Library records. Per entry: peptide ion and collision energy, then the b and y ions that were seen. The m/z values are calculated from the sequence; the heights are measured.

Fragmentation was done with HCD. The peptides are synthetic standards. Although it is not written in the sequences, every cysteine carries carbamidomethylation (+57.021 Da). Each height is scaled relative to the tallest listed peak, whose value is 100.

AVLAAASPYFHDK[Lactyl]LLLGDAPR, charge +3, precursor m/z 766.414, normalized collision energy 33
171.113	49	b2+
172.108	10	y3++
175.119	100	y1+
272.172	12	y2+
284.197	23	b3+
343.209	28	y3+
355.234	10	b4+
515.257	13	y5+
628.341	13	y6+
857.452	33	y14++
900.968	19	y15++
972.005	18	y17++
1054.625	14	y9+
1306.711	16	y11+
1453.780	16	y12+

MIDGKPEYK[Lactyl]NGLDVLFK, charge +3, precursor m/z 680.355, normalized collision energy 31
147.113	58	y1+
204.136	12	y3++
245.132	56	b2+
294.181	69	y2+
360.159	7	b3+
407.265	26	y3+
506.334	25	y4+
545.275	7	b5+
553.316	6	y9++
621.361	23	y5+
634.848	2	y10++
653.311	7	b11++
709.853	1	b12++
734.445	8	y6+
747.896	46	y12++
767.366	1	b13++
771.371	4	b7+
791.466	23	y7+
840.454	29	y14++
897.967	100	y15++
905.509	42	y8+
954.509	31	y16++
1105.625	10	y9+
1134.550	1	b9+
1268.688	9	y10+
1397.731	5	y11+
1494.784	65	y12+
1533.725	1	b13+

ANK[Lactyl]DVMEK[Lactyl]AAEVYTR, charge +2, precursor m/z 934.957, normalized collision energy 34
175.119	40	y1+
186.087	10	b2+
276.167	13	y2+
386.203	41	b3+
439.230	32	y3+
501.230	23	b4+
538.298	34	y4+
600.299	10	b5+
667.341	23	y5+
738.378	41	y6+
809.415	56	y7+
1009.531	52	y8+
1138.574	66	y9+
1269.614	100	y10+
1368.683	35	y11+
1483.710	38	y12+

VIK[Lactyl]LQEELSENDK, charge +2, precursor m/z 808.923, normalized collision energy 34
147.113	26	y1+
213.160	23	b2+
262.140	12	y2+
376.183	25	y3+
413.276	97	b3+
482.217	6	y8++
505.225	17	y4+
526.360	5	b4+
592.257	52	y5+
705.341	30	y6+
834.384	27	y7+
963.427	46	y8+
1091.485	54	y9+
1204.569	100	y10+
1404.685	36	y11+

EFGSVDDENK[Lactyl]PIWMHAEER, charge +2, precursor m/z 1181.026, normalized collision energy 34
175.119	22	y1+
304.162	18	y2+
433.204	6	y3+
504.241	21	y4+
641.300	24	y5+
772.341	19	y6+
958.420	36	y7+
1071.504	8	y8+
1168.557	100	y9+
1482.716	11	y11+
1611.758	9	y12+

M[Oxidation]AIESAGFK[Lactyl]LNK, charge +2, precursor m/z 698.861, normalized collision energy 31
147.113	63	y1+
219.080	58	b2+
261.156	18	y2+
332.164	100	b3+
374.240	9	y3+
425.245	2	y7++
461.206	19	b4+
533.282	10	y9++
574.356	18	y4+
721.424	8	y5+
778.446	23	y6+
849.483	25	y7+
936.515	36	y8+
1065.557	76	y9+
1136.566	1	b10+
1178.642	24	y10+
1250.609	3	b11+